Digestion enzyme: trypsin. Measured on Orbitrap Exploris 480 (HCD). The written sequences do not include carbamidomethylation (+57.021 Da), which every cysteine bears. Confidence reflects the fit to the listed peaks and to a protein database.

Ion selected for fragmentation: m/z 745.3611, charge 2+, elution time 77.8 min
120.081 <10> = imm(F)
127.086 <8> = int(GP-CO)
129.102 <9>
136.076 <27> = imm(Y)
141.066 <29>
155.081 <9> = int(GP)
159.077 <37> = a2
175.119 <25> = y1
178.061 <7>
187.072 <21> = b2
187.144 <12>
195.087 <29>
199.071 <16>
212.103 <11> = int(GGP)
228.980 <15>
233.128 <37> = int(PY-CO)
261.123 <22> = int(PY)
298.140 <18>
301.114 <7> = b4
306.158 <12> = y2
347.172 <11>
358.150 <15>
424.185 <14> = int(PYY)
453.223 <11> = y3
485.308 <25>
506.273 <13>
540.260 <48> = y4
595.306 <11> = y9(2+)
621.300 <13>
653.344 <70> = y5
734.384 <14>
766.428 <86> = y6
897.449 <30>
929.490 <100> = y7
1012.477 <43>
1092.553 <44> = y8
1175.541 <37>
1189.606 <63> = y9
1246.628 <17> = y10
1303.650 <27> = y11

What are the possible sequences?
* N[Deamidated]AGGPYYLLSFMR, 0.95